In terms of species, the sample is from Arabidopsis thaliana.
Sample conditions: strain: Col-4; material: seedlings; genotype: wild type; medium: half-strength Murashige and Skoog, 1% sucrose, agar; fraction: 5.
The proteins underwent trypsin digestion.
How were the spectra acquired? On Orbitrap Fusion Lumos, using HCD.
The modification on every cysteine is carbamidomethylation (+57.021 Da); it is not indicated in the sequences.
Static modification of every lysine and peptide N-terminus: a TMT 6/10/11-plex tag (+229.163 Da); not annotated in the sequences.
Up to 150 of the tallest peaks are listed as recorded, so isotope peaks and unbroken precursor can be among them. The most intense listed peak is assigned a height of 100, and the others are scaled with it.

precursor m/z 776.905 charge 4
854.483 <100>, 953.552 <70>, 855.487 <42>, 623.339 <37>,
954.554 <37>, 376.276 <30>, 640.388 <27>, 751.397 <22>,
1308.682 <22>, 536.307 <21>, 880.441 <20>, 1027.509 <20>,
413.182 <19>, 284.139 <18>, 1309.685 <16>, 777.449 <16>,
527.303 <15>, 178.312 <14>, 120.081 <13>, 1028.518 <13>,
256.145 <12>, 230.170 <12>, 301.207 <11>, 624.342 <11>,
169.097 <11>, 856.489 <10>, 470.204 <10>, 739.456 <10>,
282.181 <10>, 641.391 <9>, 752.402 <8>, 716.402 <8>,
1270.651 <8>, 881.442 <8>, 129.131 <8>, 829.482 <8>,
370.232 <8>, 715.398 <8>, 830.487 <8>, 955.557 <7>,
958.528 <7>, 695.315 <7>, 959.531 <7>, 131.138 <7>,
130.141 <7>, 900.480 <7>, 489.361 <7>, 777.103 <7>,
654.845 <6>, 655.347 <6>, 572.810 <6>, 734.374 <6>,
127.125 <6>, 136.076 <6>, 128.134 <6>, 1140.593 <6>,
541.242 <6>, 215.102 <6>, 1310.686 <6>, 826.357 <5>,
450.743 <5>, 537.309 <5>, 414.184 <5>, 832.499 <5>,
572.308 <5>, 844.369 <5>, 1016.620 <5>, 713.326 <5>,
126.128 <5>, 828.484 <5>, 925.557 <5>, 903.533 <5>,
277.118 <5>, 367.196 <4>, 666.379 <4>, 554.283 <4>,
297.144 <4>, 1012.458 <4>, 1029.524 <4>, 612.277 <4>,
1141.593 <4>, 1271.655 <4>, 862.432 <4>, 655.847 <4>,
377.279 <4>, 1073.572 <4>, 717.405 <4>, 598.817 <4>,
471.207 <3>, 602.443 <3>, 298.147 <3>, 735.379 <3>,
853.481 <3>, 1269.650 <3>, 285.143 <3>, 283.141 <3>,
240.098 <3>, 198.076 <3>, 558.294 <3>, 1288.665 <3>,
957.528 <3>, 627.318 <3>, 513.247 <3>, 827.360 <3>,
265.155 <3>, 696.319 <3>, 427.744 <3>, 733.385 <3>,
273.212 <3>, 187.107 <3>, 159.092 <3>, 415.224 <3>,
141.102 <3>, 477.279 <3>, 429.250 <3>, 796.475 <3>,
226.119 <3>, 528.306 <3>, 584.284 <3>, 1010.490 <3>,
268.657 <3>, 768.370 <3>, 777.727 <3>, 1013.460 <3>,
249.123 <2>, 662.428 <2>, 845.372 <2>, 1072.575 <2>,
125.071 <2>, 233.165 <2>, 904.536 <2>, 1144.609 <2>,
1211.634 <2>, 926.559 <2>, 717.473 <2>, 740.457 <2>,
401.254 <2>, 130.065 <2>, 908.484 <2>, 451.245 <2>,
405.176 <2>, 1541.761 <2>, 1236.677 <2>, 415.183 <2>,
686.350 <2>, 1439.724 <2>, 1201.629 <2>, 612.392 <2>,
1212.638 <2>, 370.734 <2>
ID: APELVDVPWEGAATMPALFEQSCK
Probability: 99%
Next best: n/a
PTMs: only the fixed ones
Elemental formula: C134[13C]8H220N30[15N]2O41S2
Calculated monoisotopic mass: 3103.5764 Da
Measured neutral mass: 3103.591 Da
Marked peaks: 854.48 b6 | 953.55 b7 | 855.49 b6 iso1 | 623.34 y3 | 954.55 b7 iso1 | 376.28 y1 | 640.39 b4 | 751.40 y4 | 1308.68 y9 | 536.31 y2 | 880.44 y5 | 1027.51 y6 | 413.18 internal-PWE | 284.14 internal-PW | 1309.69 y9 iso1 | 527.30 b3 | 120.08 imm F | 1028.52 y6 iso1 | 256.15 internal-PW-CO | 230.17 intact tag | 301.21 b1 | 624.34 y3 iso1 | 169.10 internal-PA | 856.49 b6 iso2 | 470.20 internal-PWEG | 739.46 b5 | 282.18 internal-PAL | 641.39 b4 iso1 | 752.40 y4 iso1 | 881.44 y5 iso1 | 129.13 tag reporter | 955.56 b7 iso2 | 131.14 tag reporter | 130.14 tag reporter | 654.85 y9²⁺ | 655.35 y9²⁺ iso1 | 734.37 y4-NH3 | 127.13 tag reporter | 128.13 tag reporter | 1140.59 y7 | 541.24 internal-PWEGA | 215.10 internal-VD | 1310.69 y9 iso2 | 537.31 y2 iso1 | 414.18 internal-PWE iso1 | 126.13 tag reporter | 925.56 a7 | 277.12 internal-FE | 367.20 y4-H2O²⁺ | 554.28 internal-PELVD | 1029.52 y6 iso2 | 612.28 internal-PWEGAA | 1141.59 y7 iso1 | 862.43 y5-H2O | 655.85 y9²⁺ iso2 | 377.28 y1 iso1 | 471.21 internal-PWEG iso1 | 735.38 y4-NH3 iso1 | 285.14 internal-PW iso1 | 558.29 internal-PALFE | 733.39 y4-H2O | 273.21 a1 | 187.11 internal-VD-CO | 159.09 imm W | 141.10 internal-PA-CO | 429.25 internal-PALF | 528.31 b3 iso1 | 1010.49 y6-NH3 | 268.66 y2²⁺ | 249.12 internal-FE-CO | 1211.63 y8 | 926.56 a7 iso1 | 740.46 b5 iso1 | 405.18 internal-FEQ | 1236.68 b9 | 686.35 internal-PALFEQ | 1439.72 y10 | 612.39 a4 | 1212.64 y8 iso1
Probable second peptide in the scan: NPLNYAQVSVLADDILK (3+), giving 489.36 y2 | 602.44 y3 | 717.47 y4 | 832.50 y5 | 903.53 y6 | 1016.62 y7